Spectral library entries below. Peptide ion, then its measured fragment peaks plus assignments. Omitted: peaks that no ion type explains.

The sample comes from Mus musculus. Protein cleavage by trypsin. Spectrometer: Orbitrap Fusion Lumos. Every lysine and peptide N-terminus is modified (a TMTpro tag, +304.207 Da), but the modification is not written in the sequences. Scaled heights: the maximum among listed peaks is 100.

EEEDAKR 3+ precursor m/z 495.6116
#1 [112.087, 9] [imm. R-NH3]
#2 [157.108, 5] [y1-H2O]
#3 [158.092, 15] [y1-NH3]
#4 [175.119, 100] [y1]
#5 [304.213, 5] [y2++]
#6 [305.214, 44] [tag ion]
#7 [406.262, 9] [a1]
#8 [434.257, 34] [b1]
#9 [535.305, 7] [a2]
#10 [563.299, 30] [b2]
#11 [590.394, 10] [y2-NH3]
#12 [661.435, 4] [y3-NH3]
#13 [678.458, 62] [y3]
#14 [692.342, 19] [b3]
#15 [776.459, 3] [y4-NH3]
#16 [793.486, 14] [y4]
#17 [807.368, 58] [b4]
#18 [850.406, 4] [a5]
#19 [878.410, 9] [b5]
#20 [922.527, 12] [y5]
#21 [1051.572, 6] [y6]
Confidence: very high, 99%